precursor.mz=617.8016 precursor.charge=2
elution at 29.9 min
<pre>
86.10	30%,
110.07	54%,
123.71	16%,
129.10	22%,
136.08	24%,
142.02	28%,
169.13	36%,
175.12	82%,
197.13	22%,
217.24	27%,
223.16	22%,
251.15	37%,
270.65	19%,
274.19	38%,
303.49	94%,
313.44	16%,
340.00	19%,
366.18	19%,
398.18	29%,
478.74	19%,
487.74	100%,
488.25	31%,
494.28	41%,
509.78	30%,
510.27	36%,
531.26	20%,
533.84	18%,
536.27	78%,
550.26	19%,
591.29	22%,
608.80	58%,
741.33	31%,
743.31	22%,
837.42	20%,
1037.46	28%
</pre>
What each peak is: 86.10 Imm-L/I, 110.07 Imm-H, 136.08 Imm-Y, 175.12 y1, 223.16 internal HI-CO, 251.15 internal HI, 366.18 internal HID, 398.18 b3, 478.74 y7-H2O(2+), 487.74 y7(2+), 494.28 y3, 536.27 y8(2+), 591.29 y4-H2O, 608.80 p-H2O(2+), 741.33 b6, 837.42 y6
Candidate peptides:
- YPHIDDYRR | 0.98
Cleavages seen: 5 of 8
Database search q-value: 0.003
Taxon: Drosophila melanogaster
Stretches of unproven order: I4-D6, Y7-R8

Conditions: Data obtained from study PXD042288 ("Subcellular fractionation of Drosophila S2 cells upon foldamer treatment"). Species sampled: Drosophila melanogaster. Digestion protease: trypsin. Instrument: Q Exactive HF (fragmentation by HCD).